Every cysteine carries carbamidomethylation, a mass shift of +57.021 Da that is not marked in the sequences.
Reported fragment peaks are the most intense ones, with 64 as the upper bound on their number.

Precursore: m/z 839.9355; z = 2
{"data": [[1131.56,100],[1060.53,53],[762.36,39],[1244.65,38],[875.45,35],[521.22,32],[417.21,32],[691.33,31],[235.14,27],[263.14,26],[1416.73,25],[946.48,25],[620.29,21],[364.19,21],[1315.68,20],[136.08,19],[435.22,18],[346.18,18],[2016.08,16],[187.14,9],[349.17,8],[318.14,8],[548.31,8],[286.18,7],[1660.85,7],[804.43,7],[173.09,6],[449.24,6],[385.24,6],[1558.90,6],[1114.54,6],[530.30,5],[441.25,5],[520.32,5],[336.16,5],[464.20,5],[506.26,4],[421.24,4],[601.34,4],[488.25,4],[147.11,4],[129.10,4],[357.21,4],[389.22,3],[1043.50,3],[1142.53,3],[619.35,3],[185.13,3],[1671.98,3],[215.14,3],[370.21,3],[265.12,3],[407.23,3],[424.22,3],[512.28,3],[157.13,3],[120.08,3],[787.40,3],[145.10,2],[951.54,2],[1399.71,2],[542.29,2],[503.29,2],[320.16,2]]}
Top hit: VYTAIANALAAVGDSDK, high, 99%
Mods: none | Theoretical neutral mass: 1677.8574 Da | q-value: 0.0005 | Source protein: KH domain-containing protein At4g18375 (LOC107814867, A0A1S4C453) | Protein positions: 114-130 | Precursor neutral mass: 1677.856 Da | Residues the ladder does not order: V1-Y2, S15-D16
Ions assigned:
y12 1131.56
y11 1060.53
y8 762.36
y13 1244.65
y9 875.45
y5 521.22
b4-H2O 417.21
y7 691.33
a2 235.14
b2 263.14
y15 1416.73
y10 946.48
y6 620.29
b3 364.19
y14 1315.68
immonium Y 136.08
b4 435.22
b3-H2O 346.18
y3 349.17
internal YTA-H2O 318.14
b5 548.31
internal TAI 286.18
b8 804.43
internal TA 173.09
internal YTAI 449.24
y12-NH3 1114.54
b5-H2O 530.30
a5 520.32
internal YTA 336.16
y4 464.20
b6-H2O 601.34
y1 147.11
y1-H2O 129.10
internal TAIA 357.21
y11-NH3 1043.50
b6 619.35
internal AI 185.13
internal AIAN 370.21
internal YT 265.12
a4 407.23
internal AI-CO 157.13
b8-NH3 787.40
internal TA-CO 145.10
b15-H2O 1399.71

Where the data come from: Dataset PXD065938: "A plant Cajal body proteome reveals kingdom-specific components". Sample from Nicotiana benthamiana. Sample conditions: material: leaf nuclear fractions and isolated Cajal bodies; extract: fluorescence-activated sorted nuclei and particles, crosslink reversed; method: label-free, Orbitrap Exploris 480, top20 HCD; pooled peak list. Digestion protease: trypsin. Processing: isotope clusters collapsed and converted to charge 1; other peaks left as measured.